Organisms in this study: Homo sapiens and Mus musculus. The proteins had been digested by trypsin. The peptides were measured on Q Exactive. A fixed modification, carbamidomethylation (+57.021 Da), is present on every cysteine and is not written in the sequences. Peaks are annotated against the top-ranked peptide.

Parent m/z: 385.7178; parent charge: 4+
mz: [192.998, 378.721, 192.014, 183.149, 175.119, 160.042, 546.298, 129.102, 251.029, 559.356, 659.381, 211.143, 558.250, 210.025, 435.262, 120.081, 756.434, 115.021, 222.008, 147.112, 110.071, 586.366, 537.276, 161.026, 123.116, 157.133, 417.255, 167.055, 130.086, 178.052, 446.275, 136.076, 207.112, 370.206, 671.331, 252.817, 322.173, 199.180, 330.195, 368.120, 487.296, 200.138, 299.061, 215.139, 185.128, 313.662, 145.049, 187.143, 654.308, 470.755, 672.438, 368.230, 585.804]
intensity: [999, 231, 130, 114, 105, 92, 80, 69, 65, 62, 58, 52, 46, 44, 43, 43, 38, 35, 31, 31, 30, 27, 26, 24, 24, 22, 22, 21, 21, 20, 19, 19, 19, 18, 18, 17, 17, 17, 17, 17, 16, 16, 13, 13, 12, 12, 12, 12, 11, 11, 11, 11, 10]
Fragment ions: {"y1": 175.119, "b2": 200.138, "y6^3+": 252.817, "y5^2+": 330.195, "y6-NH3^2+": 370.206, "y6^2+": 378.721, "y3": 417.255, "y7^2+": 435.262, "y4": 546.298, "b5": 558.250, "b6-NH3": 654.308, "y5": 659.381, "b6": 671.331, "y6": 756.434}
Top hit: AKENDLLPLEKNR
Conf.: 0.99
Monoisotopic mass: 1538.8417 Da | Error: +0.3 ppm | Matched intensity: 24% | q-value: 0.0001 | Neutral mass: 1538.842 Da | Residues the ladder does not order: A1-K2, E3-D5, K11-N12